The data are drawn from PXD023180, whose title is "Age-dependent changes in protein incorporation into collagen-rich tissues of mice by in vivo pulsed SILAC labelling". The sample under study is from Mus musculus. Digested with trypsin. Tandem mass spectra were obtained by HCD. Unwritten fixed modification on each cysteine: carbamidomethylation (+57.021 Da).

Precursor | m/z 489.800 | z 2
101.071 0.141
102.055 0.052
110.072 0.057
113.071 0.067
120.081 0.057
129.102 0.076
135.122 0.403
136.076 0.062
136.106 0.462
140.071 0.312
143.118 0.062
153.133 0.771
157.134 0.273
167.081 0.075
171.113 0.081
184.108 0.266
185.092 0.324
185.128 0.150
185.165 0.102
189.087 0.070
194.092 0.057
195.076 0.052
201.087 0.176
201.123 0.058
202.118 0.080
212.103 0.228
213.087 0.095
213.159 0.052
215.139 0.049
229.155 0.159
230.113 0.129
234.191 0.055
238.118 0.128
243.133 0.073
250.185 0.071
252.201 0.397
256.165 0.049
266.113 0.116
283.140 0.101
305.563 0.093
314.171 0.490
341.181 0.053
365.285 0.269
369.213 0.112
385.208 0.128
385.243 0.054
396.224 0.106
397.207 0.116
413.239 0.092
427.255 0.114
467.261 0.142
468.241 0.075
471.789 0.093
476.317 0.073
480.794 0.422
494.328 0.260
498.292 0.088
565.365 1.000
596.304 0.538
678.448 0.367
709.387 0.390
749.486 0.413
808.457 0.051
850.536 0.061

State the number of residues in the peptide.
9 residues.

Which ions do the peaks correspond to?
153.133 [y1] | 252.201 [y2] | 365.285 [y3] | 494.328 [y4] | 565.365 [y5] | 678.448 [y6] | 749.486 [y7] | 850.536 [y8] | 230.113 [b2] | 135.122 [y1-H2O] | 136.106 [y1-NH3] | 234.191 [y2-H2O] | 476.317 [y4-H2O] | 212.103 [b2-H2O] | 213.087 [b2-NH3] | 283.140 [b3-H2O] | 396.224 [b4-H2O] | 397.207 [b4-NH3] | 467.261 [b5-H2O] | 468.241 [b5-NH3] | 596.304 [b6-H2O] | 709.387 [b7-H2O] | 808.457 [b8-H2O] | 101.071 [a1] | 202.118 [a2] | 480.794 [p-H2O++] | 157.134 [AL-CO internal] | 185.128 [AL internal] | 185.165 [LV-CO internal] | 201.087 [AE internal] | 213.159 [LV internal] | 215.139 [EL-CO internal] | 243.133 [EL internal] | 256.165 [ALA internal] | 314.171 [LAE internal] | 385.208 [ALAE internal] | 413.239 [AELV internal] | 427.255 [LAEL internal] | 102.055 [imm. E]

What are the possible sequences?
QTALAELVK[Label:13C(6)] [0.99]